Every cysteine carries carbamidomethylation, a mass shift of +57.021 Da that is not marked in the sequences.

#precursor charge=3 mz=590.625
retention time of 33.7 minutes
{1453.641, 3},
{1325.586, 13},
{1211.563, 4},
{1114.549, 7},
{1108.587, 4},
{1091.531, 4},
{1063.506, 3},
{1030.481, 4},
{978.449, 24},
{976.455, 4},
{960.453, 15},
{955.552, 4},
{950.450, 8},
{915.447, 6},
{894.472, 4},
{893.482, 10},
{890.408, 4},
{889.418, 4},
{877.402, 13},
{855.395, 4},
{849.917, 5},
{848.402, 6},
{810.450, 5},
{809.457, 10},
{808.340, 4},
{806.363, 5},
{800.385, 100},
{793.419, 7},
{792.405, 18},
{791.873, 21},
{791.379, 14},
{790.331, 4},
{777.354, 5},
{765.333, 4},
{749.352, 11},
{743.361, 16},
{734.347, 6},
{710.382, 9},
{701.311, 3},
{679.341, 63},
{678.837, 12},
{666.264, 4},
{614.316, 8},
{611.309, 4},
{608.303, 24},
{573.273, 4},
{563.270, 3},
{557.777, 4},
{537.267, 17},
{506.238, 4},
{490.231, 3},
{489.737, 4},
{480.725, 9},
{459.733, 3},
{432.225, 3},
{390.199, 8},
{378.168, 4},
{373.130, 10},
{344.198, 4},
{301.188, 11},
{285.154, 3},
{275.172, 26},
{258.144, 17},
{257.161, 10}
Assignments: none made
Peptide: unassigned
Measured neutral mass: 1768.853 Da

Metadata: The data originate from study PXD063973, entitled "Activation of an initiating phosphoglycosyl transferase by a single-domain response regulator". Sample organism: Myxococcus xanthus DK 1622. Protein digestion was performed with trypsin. Acquisition details: instrument Orbitrap Exploris 480, fragmentation HCD.